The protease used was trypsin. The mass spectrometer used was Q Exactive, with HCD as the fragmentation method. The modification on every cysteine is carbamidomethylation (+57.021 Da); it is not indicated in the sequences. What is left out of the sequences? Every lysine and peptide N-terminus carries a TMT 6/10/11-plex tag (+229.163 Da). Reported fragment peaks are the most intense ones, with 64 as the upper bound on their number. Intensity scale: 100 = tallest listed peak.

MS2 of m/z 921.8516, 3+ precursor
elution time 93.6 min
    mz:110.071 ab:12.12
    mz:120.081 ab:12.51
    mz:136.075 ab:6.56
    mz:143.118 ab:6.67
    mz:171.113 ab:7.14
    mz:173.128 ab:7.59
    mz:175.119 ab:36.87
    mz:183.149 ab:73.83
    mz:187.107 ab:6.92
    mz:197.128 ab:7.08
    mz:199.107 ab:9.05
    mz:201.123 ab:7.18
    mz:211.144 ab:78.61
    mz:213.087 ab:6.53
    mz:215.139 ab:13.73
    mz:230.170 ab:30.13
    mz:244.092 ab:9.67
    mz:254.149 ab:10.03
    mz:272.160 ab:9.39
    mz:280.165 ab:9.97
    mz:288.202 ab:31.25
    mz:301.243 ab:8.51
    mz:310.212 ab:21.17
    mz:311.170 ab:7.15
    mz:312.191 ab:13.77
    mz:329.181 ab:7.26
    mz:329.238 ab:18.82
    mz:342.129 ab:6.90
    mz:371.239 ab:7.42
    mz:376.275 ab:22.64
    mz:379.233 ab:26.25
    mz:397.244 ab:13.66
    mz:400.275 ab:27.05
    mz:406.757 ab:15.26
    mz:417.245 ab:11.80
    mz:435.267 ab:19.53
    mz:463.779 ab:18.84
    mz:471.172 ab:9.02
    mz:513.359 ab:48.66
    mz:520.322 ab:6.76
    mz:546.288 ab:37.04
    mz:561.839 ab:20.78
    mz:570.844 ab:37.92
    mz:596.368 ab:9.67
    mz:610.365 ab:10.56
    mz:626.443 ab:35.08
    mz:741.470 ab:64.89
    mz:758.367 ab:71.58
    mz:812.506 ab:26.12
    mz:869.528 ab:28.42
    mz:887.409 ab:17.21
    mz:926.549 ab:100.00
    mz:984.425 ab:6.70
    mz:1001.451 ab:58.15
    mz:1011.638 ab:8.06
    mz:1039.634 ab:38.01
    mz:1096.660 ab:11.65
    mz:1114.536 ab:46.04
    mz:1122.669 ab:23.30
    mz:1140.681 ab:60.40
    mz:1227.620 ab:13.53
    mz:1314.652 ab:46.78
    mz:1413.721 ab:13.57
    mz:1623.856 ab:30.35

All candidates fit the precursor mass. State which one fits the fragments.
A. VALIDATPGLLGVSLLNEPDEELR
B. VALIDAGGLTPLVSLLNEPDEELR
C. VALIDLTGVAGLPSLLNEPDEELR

B, VALIDAGGLTPLVSLLNEPDEELR. Matched ions (b and y): 17 for A, 22 for B and 15 for C.

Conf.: 0.99
Identified fragments: int. GL-CO at 143.118; int. GL at 171.113; int. SL-CO at 173.128; y1 at 175.119; int. PL-CO at 183.149; int. VS at 187.107; int. LT-H2O at 197.128; int. TP at 199.107; int. SL at 201.123; int. PL at 211.144; int. PD at 213.087; int. LT at 215.139; intact tag at 230.170; int. NE at 244.092; int. GLT-H2O at 254.149; int. GLT at 272.160; y2 at 288.202; a1 at 301.243; int. PLV at 310.212; int. LTP at 312.191; int. GGLT at 329.181; b1 at 329.238; int. EPD at 342.129; int. PLVS at 397.244; b2 at 400.275; y3 at 417.245; int. EPDE at 471.172; b3 at 513.359; y4 at 546.288; b4 at 626.443; b5 at 741.470; y6 at 758.367; b6 at 812.506; b7 at 869.528; y7 at 887.409; b8 at 926.549; y8-NH3 at 984.425; y8 at 1001.451; a9 at 1011.638; b9 at 1039.634; y9 at 1114.536; b10-H2O at 1122.669; b10 at 1140.681; y10 at 1227.620; y11 at 1314.652; y12 at 1413.721; y14 at 1623.856